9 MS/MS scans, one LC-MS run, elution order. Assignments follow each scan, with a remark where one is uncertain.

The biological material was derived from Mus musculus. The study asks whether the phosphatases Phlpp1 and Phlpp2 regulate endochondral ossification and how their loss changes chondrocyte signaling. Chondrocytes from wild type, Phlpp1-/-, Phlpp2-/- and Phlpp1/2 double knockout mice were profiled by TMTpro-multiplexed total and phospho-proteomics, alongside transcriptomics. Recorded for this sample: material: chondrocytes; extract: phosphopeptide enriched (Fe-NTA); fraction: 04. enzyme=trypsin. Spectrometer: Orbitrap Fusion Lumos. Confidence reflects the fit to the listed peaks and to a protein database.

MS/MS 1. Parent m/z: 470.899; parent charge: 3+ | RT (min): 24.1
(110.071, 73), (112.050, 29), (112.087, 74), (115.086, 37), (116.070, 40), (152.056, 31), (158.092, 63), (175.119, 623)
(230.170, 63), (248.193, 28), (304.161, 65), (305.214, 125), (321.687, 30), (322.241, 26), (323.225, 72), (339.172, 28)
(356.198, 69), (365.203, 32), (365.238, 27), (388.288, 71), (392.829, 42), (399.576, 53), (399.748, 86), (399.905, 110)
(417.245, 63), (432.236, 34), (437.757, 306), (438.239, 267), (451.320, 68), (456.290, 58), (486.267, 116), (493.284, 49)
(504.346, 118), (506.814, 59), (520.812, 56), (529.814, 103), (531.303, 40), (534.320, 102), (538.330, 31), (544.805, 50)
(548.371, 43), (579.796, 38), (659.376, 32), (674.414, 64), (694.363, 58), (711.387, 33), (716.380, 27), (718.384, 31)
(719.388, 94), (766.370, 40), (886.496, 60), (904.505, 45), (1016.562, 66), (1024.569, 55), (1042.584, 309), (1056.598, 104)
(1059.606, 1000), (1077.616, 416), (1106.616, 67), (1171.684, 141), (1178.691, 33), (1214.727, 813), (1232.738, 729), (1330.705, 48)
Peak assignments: no assignments
Possible sequences: unidentified

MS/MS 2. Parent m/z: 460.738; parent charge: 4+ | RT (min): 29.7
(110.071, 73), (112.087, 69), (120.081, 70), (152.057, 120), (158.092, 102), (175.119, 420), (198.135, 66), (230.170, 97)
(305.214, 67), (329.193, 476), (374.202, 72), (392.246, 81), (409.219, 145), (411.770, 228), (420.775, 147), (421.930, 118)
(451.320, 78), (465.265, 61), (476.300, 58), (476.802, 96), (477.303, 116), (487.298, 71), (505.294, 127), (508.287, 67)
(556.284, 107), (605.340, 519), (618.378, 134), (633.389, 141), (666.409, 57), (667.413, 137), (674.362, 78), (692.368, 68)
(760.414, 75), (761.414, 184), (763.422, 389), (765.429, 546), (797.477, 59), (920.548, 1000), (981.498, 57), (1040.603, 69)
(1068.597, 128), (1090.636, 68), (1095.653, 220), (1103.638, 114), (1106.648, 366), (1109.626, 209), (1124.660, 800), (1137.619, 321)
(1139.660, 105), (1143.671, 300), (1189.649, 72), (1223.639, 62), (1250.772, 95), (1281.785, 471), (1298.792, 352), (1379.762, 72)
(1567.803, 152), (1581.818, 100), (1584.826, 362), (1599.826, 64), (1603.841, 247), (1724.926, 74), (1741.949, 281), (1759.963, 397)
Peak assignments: 110.071: imm. H | 112.087: imm. R-NH3 | 120.081: imm. F | 158.092: y1-NH3 | 175.119: y1 | 305.214: cleaved tag | 409.219: y3 | 508.287: y4 | 605.340: y5 | 674.362: y6-H3PO4 | 1040.603: a6 | 1068.597: b6 | 1137.619: b7-H3PO4
Possible sequences:
#1 [+304.2071]-REAHNRS[+79.9663]PVSFR: fairly confident
Modified residues: a TMTpro tag on the N-terminus and phosphorylation on S7 | Formula: C69[13C]7H124N25[15N]2O24P | Theoretical neutral mass: 1838.9226 Da

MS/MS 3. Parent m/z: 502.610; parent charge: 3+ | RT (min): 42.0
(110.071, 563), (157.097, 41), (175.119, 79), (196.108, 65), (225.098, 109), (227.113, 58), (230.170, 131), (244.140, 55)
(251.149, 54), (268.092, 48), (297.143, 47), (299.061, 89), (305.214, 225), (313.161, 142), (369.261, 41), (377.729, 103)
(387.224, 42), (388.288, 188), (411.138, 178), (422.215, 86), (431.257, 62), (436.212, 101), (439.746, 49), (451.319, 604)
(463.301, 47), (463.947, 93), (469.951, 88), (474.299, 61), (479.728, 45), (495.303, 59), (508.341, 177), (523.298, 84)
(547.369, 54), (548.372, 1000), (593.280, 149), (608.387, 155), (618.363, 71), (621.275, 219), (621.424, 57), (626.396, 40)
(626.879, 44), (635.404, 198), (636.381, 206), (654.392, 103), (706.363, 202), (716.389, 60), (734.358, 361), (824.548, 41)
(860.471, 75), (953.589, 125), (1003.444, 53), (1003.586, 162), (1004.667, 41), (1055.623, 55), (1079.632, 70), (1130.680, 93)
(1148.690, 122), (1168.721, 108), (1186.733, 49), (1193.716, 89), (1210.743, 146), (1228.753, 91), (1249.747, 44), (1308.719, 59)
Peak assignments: no assignments
Possible sequences: unassigned

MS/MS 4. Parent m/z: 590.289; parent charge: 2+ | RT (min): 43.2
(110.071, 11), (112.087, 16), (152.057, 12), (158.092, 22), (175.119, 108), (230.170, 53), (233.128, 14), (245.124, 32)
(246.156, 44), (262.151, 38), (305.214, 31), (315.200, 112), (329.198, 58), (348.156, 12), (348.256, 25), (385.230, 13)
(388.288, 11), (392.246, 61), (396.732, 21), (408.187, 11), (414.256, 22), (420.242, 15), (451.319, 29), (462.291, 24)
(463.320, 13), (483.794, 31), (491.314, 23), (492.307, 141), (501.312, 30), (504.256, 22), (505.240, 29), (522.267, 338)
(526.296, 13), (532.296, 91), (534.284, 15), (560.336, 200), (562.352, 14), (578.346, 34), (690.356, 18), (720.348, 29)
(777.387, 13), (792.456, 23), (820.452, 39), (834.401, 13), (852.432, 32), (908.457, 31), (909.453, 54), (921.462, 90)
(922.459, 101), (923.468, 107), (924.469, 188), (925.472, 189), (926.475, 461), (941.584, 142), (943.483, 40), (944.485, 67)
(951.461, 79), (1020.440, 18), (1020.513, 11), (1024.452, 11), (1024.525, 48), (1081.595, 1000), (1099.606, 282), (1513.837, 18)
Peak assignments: 112.087: imm. R-NH3 | 158.092: y1-NH3 | 175.119: y1 | 245.124: y2-NH3 | 262.151: y2 | 305.214: cleaved tag | 392.246: b1 | 408.187: y3-NH3 | 463.320: a2 | 491.314: b2 | 504.256: y4-H2O | 505.240: y4-NH3 | 522.267: y4 | 560.336: b3-H3PO4 | 690.356: y6-H3PO4 | 820.452: b5-H3PO4
Possible sequences:
#1 [+304.2071]-SVS[+79.9663]PYSR: fairly confident
Modified residues: a TMTpro tag on the N-terminus and phosphorylation on S3 | Formula: C42[13C]7H80N11[15N]2O18P | Theoretical neutral mass: 1178.5657 Da

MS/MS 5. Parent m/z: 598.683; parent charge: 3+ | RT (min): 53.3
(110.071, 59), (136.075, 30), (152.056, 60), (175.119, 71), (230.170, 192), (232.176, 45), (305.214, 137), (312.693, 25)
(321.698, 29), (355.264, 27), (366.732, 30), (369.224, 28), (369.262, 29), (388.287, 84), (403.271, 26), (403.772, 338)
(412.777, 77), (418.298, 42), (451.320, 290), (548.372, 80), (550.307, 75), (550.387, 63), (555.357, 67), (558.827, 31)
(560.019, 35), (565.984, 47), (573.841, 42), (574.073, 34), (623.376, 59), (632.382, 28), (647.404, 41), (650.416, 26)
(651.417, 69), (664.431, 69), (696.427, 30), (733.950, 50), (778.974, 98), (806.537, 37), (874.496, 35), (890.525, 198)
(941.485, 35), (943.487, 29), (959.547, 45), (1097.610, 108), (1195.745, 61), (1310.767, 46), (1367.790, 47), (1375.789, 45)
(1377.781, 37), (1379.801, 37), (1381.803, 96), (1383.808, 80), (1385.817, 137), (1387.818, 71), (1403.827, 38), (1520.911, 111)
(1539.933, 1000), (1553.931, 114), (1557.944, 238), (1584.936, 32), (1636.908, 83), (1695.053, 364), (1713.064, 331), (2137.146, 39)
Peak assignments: 305.214: cleaved tag | 369.262: b1(2+) | 403.772: b2-H3PO4(2+) | 451.320: y1 | 550.387: y2 | 573.841: b5-H3PO4(2+) | 623.376: b6-H3PO4(2+) | 647.404: y3-NH3 | 664.431: y3 | 806.537: b2-H3PO4 | 890.525: y5 | 959.547: y6-H3PO4
Possible sequences:
#1 [+304.2071]-K[+304.2071]S[+79.9663]PENVK[+304.2071]: fairly confident
Modified residues: a TMTpro tag on the N-terminus, a TMTpro tag on K1, phosphorylation on S2 and a TMTpro tag on K7 | Formula: C58[13C]21H136N13[15N]6O24P | Theoretical neutral mass: 1793.0270 Da

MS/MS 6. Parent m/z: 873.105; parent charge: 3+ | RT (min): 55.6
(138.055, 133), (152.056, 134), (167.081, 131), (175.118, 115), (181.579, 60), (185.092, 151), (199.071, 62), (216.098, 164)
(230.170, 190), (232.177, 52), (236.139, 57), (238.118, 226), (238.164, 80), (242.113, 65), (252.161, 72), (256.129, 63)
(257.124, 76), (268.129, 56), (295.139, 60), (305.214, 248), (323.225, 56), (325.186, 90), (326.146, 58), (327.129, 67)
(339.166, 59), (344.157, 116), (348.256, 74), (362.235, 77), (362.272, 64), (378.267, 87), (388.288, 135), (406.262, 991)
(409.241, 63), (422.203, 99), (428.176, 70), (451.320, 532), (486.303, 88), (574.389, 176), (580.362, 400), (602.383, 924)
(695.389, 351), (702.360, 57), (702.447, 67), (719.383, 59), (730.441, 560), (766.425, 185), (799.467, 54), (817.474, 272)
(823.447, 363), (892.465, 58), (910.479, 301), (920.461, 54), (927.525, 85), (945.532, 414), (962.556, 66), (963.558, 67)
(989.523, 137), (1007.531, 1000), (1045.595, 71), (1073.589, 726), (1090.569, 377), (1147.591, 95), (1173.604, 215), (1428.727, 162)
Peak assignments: 167.081: int. PS-H2O | 185.092: int. PS | 216.098: int. QS | 238.118: int. PSA-H2O | 242.113: int. PSG | 256.129: int. PSA | 257.124: int. QQ | 305.214: cleaved tag | 325.186: int. PVQ | 326.146: int. QSQ-H2O | 344.157: int. QSQ | 378.267: a1 | 406.262: b1 | 428.176: int. PSGAD | 451.320: y1 | 574.389: a3 | 580.362: y2 | 602.383: b3 | 695.389: y3 | 702.447: a4 | 730.441: b4 | 766.425: y4 | 799.467: b5-H2O | 817.474: b5 | 823.447: y5 | 892.465: y6-H2O | 910.479: y6 | 927.525: b6-H2O | 945.532: b6 | 989.523: y7-H2O | 1007.531: y7 | 1045.595: a7 | 1073.589: b7 | 1090.569: y8-H3PO4
Possible sequences:
#1 [+304.2071]-TPVQSQQPSATT[+79.9663]PSGADEK[+304.2071]: leaning
#2 [+304.2071]-TPVQSQQPS[+79.9663]ATTPSGADEK[+304.2071]: doubtful
#3 [+304.2071]-TPVQSQQPSAT[+79.9663]TPSGADEK[+304.2071]: doubtful

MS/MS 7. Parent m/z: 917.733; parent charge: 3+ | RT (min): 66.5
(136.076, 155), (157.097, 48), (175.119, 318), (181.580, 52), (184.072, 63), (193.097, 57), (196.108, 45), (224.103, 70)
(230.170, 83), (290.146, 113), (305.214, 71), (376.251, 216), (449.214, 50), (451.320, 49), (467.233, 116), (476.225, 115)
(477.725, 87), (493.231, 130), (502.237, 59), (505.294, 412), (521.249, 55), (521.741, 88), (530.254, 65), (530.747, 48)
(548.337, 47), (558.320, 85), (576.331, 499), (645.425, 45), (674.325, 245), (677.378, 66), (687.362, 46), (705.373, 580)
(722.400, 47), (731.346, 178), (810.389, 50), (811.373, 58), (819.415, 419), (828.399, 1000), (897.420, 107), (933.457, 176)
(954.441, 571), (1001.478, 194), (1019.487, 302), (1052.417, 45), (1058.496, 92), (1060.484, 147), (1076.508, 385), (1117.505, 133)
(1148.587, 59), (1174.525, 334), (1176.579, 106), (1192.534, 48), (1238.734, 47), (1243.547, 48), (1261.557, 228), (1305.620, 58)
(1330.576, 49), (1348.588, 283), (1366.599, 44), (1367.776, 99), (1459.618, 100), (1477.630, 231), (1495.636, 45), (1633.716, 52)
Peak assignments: 136.076: imm. Y | 157.097: int. GV | 175.119: y1 | 290.146: y2 | 305.214: cleaved tag | 376.251: b1 | 449.214: y8-H3PO4(2+) | 476.225: y3 | 477.725: y9-H3PO4(2+) | 505.294: b2 | 548.337: a3 | 558.320: b3-H2O | 576.331: b3 | 674.325: y5 | 677.378: a4 | 687.362: b4-H2O | 705.373: b4 | 731.346: y6 | 810.389: y7-H2O | 811.373: y7-NH3 | 819.415: b5 | 828.399: y7 | 897.420: y8-H3PO4 | 933.457: b6 | 954.441: y9-H3PO4 | 1052.417: y9 | 1060.484: b8-NH3 | 1117.505: y10-H3PO4 | 1148.587: a9 | 1174.525: y11-H3PO4 | 1176.579: b9 | 1261.557: y12-H3PO4 | 1305.620: b10 | 1348.588: y13-H3PO4 | 1477.630: y14-H3PO4 | 1633.716: y16-H3PO4
Possible sequences:
#1 [+304.2071]-AEAENNSGVESSGYGS[+79.9663]PGPTWDR: confident
Modified residues: a TMTpro tag on the N-terminus and phosphorylation on S16 | Formula: C106[13C]7H169N30[15N]2O46P | Theoretical neutral mass: 2750.1782 Da

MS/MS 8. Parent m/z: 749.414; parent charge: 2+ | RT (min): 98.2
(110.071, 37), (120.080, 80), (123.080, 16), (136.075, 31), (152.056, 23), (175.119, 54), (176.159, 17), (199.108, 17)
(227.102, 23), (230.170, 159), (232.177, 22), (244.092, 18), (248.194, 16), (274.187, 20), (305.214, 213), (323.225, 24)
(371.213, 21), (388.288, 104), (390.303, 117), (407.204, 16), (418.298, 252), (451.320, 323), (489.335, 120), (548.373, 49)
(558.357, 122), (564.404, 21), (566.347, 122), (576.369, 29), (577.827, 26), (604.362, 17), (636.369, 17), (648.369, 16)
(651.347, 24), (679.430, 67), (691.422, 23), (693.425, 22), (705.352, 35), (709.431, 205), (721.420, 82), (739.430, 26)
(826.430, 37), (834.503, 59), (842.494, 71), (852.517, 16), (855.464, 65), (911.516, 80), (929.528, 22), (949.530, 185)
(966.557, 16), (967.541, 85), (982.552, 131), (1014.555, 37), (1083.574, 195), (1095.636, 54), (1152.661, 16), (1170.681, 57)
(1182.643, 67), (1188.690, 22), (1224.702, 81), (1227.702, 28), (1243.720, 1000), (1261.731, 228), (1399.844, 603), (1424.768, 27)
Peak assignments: 136.075: imm. Y | 305.214: cleaved tag | 390.303: a1 | 418.298: b1 | 451.320: y1 | 489.335: b2 | 558.357: b3-H3PO4 | 566.347: y2 | 679.430: y3 | 721.420: b4-H3PO4 | 834.503: b5-H3PO4 | 842.494: y4 | 911.516: y5-H3PO4 | 949.530: b6-H3PO4 | 982.552: y6-H3PO4
Possible sequences:
#1 [+304.2071]-LAS[+79.9663]YLDK[+304.2071]: fairly confident
Modified residues: a TMTpro tag on the N-terminus, phosphorylation on S3 and a TMTpro tag on K7 | Formula: C53[13C]14H111N10[15N]4O21P | Theoretical neutral mass: 1496.8137 Da

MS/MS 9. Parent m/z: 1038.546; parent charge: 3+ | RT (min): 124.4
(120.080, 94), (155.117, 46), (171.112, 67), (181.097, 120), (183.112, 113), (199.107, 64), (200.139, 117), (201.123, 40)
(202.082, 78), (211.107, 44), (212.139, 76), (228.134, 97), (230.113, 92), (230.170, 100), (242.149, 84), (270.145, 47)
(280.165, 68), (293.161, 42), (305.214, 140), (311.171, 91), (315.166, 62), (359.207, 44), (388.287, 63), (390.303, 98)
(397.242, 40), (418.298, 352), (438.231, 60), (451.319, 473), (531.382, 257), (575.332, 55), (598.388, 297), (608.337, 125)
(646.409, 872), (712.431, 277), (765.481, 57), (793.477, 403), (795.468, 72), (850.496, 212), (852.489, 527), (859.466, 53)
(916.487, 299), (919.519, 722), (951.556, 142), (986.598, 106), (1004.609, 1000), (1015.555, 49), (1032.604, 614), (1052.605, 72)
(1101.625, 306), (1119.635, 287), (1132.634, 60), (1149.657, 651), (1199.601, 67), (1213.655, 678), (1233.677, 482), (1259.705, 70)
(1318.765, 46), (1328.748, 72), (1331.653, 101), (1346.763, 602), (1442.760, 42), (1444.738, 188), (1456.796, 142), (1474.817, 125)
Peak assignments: 120.080: imm. F | 171.112: int. PT-CO | 181.097: int. PT-H2O | 183.112: int. LS-H2O | 199.107: int. PT | 200.139: int. NL-CO | 201.123: int. LS | 202.082: int. SN | 228.134: int. NL | 230.113: int. TQ | 242.149: int. LQ | 305.214: cleaved tag | 315.166: int. LSN | 390.303: a1 | 418.298: b1 | 451.319: y1 | 531.382: b2 | 598.388: y2 | 646.409: b3 | 712.431: y3 | 765.481: a4 | 793.477: b4 | 795.468: y4-CH4SO | 850.496: b5 | 852.489: y5-CH4SO | 859.466: y4 | 916.487: y5 | 919.519: b6-H3PO4 | 951.556: y6-CH4SO | 1015.555: y6 | 1032.604: b7-H3PO4 | 1052.605: y7-CH4SO | 1119.635: b8-H3PO4 | 1149.657: y8-CH4SO | 1199.601: b8-H2O | 1213.655: y8 | 1233.677: b9-H3PO4 | 1331.653: b9 | 1346.763: b10-H3PO4 | 1442.760: y10 | 1444.738: b10 | 1474.817: b11-H3PO4
Possible sequences:
#1 [+304.2071]-LLDFGS[+79.9663]LSNLQVTQPTVGM[+15.9949]NFK[+304.2071]: confident
Modified residues: a TMTpro tag on the N-terminus, phosphorylation on S6, oxidation on M19 and a TMTpro tag on K22 | Formula: C124[13C]14H224N29[15N]4O43PS | Theoretical neutral mass: 3112.6165 Da